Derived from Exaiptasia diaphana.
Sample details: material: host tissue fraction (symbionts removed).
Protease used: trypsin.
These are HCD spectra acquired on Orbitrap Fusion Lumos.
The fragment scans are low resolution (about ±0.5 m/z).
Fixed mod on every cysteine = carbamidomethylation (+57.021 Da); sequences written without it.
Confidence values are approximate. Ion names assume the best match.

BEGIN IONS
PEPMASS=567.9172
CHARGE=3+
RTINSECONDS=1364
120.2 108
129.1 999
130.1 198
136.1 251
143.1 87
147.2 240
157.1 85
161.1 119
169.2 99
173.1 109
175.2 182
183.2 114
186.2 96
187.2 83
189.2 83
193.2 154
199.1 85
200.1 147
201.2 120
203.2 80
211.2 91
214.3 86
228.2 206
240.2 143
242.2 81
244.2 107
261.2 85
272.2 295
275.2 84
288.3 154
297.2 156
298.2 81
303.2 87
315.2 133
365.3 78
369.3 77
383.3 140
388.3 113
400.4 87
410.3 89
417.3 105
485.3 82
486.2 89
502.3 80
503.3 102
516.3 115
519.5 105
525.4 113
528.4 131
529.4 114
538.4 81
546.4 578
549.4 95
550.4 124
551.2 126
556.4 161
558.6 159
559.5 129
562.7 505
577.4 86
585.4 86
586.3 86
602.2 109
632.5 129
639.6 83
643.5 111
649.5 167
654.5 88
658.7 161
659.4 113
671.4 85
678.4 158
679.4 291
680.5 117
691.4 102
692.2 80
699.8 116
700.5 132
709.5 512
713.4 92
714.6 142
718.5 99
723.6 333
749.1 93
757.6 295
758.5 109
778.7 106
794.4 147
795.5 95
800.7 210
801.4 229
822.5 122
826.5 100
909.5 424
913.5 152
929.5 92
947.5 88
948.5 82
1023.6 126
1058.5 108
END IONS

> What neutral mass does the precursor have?
1700.730 Da, from (m/z − 1.00728) × 3.

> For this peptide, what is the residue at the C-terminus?
Arginine, i.e. R.

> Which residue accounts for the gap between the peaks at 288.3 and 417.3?
The residue matching the gap of 129.0 is glutamate (E), residue mass 129.0.

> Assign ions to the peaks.
y1 = 175.2 | y2 = 288.3 | y3 = 417.3 | y5 = 679.4 | y6 = 794.4 | y12^2+ = 757.6 | b2 = 189.2 | a2 = 161.1 | y4 or b5-NH3 = 516.3 | Imm-Y = 136.1 | y5 M+1 = 680.5 | y6 M+1 = 795.5

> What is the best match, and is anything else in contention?
TSDNDCSKDYVEIR (very high)